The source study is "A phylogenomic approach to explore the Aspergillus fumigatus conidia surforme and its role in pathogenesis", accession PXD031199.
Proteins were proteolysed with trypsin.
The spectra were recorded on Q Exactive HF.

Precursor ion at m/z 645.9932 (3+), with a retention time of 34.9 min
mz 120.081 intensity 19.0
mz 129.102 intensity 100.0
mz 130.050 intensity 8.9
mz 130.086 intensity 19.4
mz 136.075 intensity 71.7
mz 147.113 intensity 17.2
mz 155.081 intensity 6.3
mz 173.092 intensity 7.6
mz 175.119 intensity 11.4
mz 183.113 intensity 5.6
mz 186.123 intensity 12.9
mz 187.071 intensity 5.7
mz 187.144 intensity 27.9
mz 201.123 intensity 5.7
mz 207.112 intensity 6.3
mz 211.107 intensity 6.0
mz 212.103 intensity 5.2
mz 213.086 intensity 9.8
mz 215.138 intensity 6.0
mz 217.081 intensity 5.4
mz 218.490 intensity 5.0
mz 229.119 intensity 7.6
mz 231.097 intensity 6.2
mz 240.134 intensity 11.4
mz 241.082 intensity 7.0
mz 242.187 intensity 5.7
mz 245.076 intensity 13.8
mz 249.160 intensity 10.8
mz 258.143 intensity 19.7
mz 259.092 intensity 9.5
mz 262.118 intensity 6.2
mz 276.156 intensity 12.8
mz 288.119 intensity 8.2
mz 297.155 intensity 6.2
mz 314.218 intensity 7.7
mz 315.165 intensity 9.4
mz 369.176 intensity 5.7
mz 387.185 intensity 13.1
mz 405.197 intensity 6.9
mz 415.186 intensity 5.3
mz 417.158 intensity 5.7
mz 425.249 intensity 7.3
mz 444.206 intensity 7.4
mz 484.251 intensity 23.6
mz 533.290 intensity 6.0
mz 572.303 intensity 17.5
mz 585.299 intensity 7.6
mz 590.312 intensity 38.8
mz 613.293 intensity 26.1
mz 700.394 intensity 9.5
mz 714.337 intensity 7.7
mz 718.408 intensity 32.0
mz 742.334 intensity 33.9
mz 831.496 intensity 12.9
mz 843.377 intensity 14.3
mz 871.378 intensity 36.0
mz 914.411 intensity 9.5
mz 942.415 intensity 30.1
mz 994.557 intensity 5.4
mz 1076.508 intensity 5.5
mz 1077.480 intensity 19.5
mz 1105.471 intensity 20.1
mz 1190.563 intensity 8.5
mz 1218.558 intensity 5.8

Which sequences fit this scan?
  RTPEEEEAYIKGKEEK (0.99)

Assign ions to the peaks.
129.102 y1-H2O, 130.086 y1-NH3, 136.075 imm. Y, 147.113 y1, 186.123 int. KG, 231.097 int. EE-CO, 241.082 int. EE-H2O, 242.187 int. IK, 258.143 y2-H2O, 259.092 int. EE, 276.156 y2, 297.155 int. GKE-H2O, 314.218 int. KGK, 315.165 int. GKE, 387.185 y3-H2O, 405.197 y3, 444.206 int. GKEE, 484.251 b4, 533.290 y4, 572.303 y5-H2O, 585.299 a5, 590.312 y5, 613.293 b5, 700.394 y6-H2O, 714.337 a6, 718.408 y6, 742.334 b6, 831.496 y7, 843.377 a7, 871.378 b7, 942.415 b8, 994.557 y8, 1077.480 a9, 1105.471 b9, 1190.563 a10, 1218.558 b10

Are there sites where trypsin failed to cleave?
The count is 3, after R1, K11 and K13.

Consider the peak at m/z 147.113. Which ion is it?
The peak at m/z 147.113 belongs to y1, i.e. the last residue (K), charge 1+.